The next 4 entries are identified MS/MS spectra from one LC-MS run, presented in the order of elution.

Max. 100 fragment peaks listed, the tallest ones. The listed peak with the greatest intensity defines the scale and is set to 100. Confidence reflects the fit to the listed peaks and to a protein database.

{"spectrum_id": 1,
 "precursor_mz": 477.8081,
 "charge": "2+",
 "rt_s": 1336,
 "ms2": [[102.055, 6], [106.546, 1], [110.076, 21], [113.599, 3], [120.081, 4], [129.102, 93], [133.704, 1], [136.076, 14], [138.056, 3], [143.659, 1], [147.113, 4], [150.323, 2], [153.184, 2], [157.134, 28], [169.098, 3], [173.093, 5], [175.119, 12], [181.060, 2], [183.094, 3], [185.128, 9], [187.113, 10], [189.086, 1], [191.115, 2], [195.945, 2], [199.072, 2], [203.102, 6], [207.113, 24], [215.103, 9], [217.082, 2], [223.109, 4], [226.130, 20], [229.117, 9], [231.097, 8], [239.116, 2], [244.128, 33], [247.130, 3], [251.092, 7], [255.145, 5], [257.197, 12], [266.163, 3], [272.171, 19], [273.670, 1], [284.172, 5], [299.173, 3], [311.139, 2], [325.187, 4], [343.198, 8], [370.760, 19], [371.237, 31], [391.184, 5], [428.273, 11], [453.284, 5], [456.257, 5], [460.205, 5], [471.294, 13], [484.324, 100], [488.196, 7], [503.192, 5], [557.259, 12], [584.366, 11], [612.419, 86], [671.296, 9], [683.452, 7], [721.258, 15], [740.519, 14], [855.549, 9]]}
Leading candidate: VDKKIVPR (0.99)
Modifications: none
Mass error: -0.6 ppm
Neutral mass: 953.602 Da
Annotated peaks: 175.119 -> y1 | 272.171 -> y2 | 371.237 -> y3 | 484.324 -> y4 | 612.419 -> y5 | 740.519 -> y6 | 370.760 -> y6^2 | 855.549 -> y7 | 428.273 -> y7^2 | 215.103 -> b2 | 343.198 -> b3 | 471.294 -> b4 | 683.452 -> b6 | 255.145 -> y2-NH3 | 325.187 -> b3-H2O | 453.284 -> b4-H2O | 244.128 -> DK internal | 257.197 -> KK internal

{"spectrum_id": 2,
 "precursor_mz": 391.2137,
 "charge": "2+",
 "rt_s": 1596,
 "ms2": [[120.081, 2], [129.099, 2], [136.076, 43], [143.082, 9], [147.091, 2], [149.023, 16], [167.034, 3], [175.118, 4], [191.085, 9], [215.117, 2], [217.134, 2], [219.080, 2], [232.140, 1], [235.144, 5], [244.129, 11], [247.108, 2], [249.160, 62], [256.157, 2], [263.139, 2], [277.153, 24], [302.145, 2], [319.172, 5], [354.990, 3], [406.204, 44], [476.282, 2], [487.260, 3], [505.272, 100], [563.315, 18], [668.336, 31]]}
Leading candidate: LYVSSGR (0.95)
Modifications: none
Mass error: -0.2 ppm
Neutral mass: 780.413 Da
Annotated peaks: 175.118 -> y1 | 232.140 -> y2 | 319.172 -> y3 | 406.204 -> y4 | 505.272 -> y5 | 668.336 -> y6 | 277.153 -> b2 | 215.117 -> y2-NH3 | 302.145 -> y3-NH3 | 487.260 -> y5-H2O | 249.160 -> a2 | 235.144 -> YV-CO internal | 263.139 -> YV internal | 136.076 -> imm. Y

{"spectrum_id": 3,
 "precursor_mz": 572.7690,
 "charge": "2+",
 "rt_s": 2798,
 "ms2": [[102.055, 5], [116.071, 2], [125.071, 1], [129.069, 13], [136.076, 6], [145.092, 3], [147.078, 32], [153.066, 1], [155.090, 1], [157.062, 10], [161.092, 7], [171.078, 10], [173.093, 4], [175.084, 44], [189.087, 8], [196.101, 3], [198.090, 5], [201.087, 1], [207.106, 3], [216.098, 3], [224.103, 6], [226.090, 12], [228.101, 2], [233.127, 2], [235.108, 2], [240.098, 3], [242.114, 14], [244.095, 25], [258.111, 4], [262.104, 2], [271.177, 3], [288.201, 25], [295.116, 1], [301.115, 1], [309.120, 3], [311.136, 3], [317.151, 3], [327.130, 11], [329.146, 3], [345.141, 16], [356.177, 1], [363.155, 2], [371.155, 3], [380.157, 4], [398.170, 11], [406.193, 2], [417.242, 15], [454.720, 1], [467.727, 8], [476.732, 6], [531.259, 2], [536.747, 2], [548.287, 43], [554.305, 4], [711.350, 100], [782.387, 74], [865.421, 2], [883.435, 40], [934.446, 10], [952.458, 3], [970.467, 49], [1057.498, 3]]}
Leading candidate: SSSTAYMELR (0.99)
Modifications: none
Mass error: +0.4 ppm
Neutral mass: 1143.523 Da
Annotated peaks: 288.201 -> y2 | 417.242 -> y3 | 548.287 -> y4 | 711.350 -> y5 | 356.177 -> y5^2 | 782.387 -> y6 | 883.435 -> y7 | 970.467 -> y8 | 1057.498 -> y9 | 262.104 -> b3 | 363.155 -> b4 | 271.177 -> y2-NH3 | 531.259 -> y4-NH3 | 865.421 -> y7-H2O | 952.458 -> y8-H2O | 476.732 -> y8-H2O^2 | 157.062 -> b2-H2O | 244.095 -> b3-H2O | 345.141 -> b4-H2O | 147.078 -> a2 | 161.092 -> ST-CO internal | 171.078 -> ST-H2O internal | 173.093 -> TA internal | 189.087 -> ST internal | 235.108 -> AY internal | 102.055 -> imm. E | 136.076 -> imm. Y

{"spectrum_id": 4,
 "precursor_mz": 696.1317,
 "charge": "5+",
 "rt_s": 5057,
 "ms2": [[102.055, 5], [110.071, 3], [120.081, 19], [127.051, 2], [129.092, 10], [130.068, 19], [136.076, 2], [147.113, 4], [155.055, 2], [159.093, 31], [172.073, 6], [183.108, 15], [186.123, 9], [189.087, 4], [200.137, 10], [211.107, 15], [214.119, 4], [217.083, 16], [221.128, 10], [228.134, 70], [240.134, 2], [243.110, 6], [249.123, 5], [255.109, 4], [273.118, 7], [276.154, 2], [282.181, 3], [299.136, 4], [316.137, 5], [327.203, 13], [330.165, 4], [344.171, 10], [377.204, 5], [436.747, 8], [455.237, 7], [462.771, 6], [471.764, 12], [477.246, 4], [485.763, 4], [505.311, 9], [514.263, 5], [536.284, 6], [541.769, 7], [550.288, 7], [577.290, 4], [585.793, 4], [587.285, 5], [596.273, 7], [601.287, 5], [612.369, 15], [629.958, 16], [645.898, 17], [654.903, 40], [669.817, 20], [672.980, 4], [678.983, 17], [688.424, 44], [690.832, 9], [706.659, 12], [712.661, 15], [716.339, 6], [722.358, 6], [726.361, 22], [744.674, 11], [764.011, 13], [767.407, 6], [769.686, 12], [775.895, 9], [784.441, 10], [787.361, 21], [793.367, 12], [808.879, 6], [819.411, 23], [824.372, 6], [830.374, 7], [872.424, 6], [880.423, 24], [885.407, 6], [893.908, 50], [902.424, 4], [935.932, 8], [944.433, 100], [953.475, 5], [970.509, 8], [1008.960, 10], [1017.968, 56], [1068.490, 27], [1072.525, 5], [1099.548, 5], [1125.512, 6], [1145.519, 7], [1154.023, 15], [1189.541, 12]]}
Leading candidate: LNVQKSNWEAGNTFTC(mmts)SVLHEGLHNHHTEK (0.99)
Modifications: methylthio (MMTS) blocking on C16
Mass error: +2.0 ppm
Neutral mass: 3475.622 Da
Annotated peaks: 147.113 -> y1 | 276.154 -> y2 | 377.204 -> y3 | 514.263 -> y4 | 902.424 -> y7 | 1072.525 -> y9 | 601.287 -> y10^2 | 669.817 -> y11^2 | 726.361 -> y12^2 | 775.895 -> y13^2 | 819.411 -> y14^2 | 893.908 -> y15^2 | 596.273 -> y15^3 | 944.433 -> y16^2 | 629.958 -> y16^3 | 1017.968 -> y17^2 | 678.983 -> y17^3 | 1068.490 -> y18^2 | 712.661 -> y18^3 | 1125.512 -> y19^2 | 1154.023 -> y20^2 | 769.686 -> y20^3 | 1189.541 -> y21^2 | 793.367 -> y21^3 | 228.134 -> b2 | 327.203 -> b3 | 970.509 -> b8 | 485.763 -> b8^2 | 1099.548 -> b9 | 585.793 -> b10^2 | 130.068 -> y2-NH3^2 | 249.123 -> y4-NH3^2 | 1008.960 -> y17-H2O^2 | 1145.519 -> y20-NH3^2 | 211.107 -> b2-NH3 | 767.407 -> b7-NH3 | 953.475 -> b8-NH3 | 477.246 -> b8-NH3^2 | 541.769 -> b9-NH3^2 | 577.290 -> b10-NH3^2 | 200.137 -> a2 | 172.073 -> GN internal | 186.123 -> NV-CO internal | 214.119 -> NV internal | 243.110 -> AGN internal | 255.109 -> GNT-H2O internal | 273.118 -> GNT internal | 102.055 -> imm. E | 110.071 -> imm. H | 120.081 -> imm. F | 159.093 -> imm. W

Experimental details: The proteins had been digested by trypsin. The measurements were made on LTQ Orbitrap Elite.